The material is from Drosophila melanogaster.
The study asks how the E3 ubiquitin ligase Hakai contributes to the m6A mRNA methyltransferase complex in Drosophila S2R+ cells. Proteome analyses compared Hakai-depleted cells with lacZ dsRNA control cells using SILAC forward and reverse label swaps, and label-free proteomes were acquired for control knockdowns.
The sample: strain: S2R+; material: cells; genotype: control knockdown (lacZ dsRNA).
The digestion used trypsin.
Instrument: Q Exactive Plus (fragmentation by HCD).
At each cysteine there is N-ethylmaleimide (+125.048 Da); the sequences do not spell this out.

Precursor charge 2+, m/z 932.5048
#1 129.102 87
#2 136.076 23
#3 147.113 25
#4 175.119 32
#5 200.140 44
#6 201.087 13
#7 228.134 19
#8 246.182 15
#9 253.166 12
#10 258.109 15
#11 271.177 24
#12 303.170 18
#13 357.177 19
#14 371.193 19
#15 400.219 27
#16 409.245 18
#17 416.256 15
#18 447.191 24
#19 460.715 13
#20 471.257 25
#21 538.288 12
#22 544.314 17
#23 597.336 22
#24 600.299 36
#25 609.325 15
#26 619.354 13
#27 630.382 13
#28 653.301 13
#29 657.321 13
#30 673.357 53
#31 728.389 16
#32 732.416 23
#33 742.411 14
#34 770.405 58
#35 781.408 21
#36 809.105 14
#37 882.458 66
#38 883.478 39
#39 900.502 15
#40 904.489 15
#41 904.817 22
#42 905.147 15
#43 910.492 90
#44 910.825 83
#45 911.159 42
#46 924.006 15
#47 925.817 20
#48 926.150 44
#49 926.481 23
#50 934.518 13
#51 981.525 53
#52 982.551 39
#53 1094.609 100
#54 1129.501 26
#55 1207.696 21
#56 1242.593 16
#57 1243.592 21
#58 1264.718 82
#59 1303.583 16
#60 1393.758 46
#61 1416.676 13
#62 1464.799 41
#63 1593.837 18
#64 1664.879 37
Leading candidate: AKAEAEGILVTTAAEYVK - 99%
Modifications: none
Chemical formula: C83H138N20O28
Calculated mass: 1862.9989 Da
Bond coverage: 15 of 17
Observed mass: 1862.995 Da
Residues the ladder does not order: A1-K2, T12-A13
Annotation: 129.102: y1-H2O; 136.076: imm. Y; 147.113: y1; 200.140: b2; 201.087: internal AE; 246.182: y2; 253.166: b3-H2O; 258.109: internal AEG; 271.177: b3; 371.193: internal AEGI; 400.219: b4; 409.245: y3; 471.257: b5; 538.288: y4; 600.299: b6; 609.325: y5; 657.321: b7; 728.389: b15++; 742.411: a8; 770.405: b8; 781.408: y7; 882.458: y8; 981.525: y9; 982.551: b10; 1094.609: y10; 1207.696: y11; 1264.718: y12; 1393.758: y13; 1464.799: y14; 1593.837: y15; 1664.879: y16